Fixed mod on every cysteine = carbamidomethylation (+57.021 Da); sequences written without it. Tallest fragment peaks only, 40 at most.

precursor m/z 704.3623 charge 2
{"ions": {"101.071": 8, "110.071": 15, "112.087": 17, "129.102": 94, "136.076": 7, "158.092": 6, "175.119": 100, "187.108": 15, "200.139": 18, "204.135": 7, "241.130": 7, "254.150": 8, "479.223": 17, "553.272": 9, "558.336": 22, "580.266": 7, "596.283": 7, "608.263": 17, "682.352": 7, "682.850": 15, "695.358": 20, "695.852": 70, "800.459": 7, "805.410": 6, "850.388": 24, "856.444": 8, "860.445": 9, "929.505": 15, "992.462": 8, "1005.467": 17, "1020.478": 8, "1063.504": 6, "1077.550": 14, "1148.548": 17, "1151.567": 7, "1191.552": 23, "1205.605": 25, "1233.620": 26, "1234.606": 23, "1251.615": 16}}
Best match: AKQEELEAALQR + a sodium ion in place of a proton (+21.982 Da) (site open)
Confidence: probable
Protein: Keratin, type II cytoskeletal 7 (KRT7, P08729); Taxon: Homo sapiens; Precursor neutral mass: 1406.710 Da
Explained peaks:
  175.119 y1
  558.336 y5
  800.459 y7
  929.505 y8
  200.139 b2
  479.223 b4
  608.263 b5
  850.388 b7
  992.462 b9
  553.272 b10++
  1233.620 b11
  158.092 y1-NH3
  1063.504 y9-NH3
  1191.552 y10-NH3
  596.283 y10-NH3++
  580.266 a5
  1205.605 a11
  695.358 prec-H2O++
  695.852 prec-NH3++
  101.071 Imm-Q
  112.087 Imm-R-NH3

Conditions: In terms of species, the sample is from Homo sapiens. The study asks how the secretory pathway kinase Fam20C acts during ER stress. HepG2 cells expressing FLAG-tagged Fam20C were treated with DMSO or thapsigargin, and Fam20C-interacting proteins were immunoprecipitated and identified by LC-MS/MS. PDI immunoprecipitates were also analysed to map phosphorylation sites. Recorded for this sample: strain: HepG2; material: cells; genotype: FLAG-tagged Fam20C overexpression; extract: anti-FLAG immunoprecipitation, in-gel digest. Peptides were produced with trypsin as the protease. Fragment spectra were generated by HCD and measured on Q Exactive.